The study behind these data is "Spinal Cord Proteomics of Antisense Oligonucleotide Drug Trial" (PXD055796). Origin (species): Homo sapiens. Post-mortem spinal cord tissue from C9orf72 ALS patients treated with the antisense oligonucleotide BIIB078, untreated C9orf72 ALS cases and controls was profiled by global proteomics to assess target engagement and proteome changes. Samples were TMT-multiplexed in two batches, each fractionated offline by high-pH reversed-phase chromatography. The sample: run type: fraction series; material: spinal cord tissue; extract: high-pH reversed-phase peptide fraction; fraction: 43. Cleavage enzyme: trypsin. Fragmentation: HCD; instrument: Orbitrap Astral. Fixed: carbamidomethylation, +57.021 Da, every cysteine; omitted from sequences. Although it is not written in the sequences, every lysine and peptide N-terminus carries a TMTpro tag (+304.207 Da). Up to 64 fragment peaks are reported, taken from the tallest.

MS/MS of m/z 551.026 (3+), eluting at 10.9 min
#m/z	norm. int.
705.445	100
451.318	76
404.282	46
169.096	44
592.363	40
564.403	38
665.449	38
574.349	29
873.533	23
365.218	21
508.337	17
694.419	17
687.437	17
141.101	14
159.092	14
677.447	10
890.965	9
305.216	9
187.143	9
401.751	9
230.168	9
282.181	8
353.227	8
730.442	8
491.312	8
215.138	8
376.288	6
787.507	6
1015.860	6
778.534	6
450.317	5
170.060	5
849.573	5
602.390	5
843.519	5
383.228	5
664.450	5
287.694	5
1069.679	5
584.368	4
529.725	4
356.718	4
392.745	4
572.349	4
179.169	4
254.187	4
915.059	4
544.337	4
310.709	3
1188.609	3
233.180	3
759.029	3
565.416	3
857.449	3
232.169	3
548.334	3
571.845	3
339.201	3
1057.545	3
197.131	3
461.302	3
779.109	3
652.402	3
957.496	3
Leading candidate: VSTLPAITLK
Estimated probability: 99%
Modifications: only the fixed ones
Chemical formula: C64[13C]14H137N13[15N]4O20
Intensity explained: 69%
Cleavages seen: 9 of 9
From protein: Cathepsin D (CTSD, P07339)
Observed mass: 1650.056 Da
Order not shown by the fragments: none
Labelled peaks:
141.101  internal PA-CO
169.096  internal PA
187.143  internal TL-CO
215.138  internal TL
282.181  internal LPA
305.216  cleaved tag
376.288  a1
383.228  internal TLPA
404.282  b1
451.318  y1
491.312  b2
564.403  y2
574.349  b3-H2O
592.363  b3
665.449  y3
677.447  a4
687.437  b4-H2O
705.445  b4
778.534  y4
849.573  y5
873.533  b6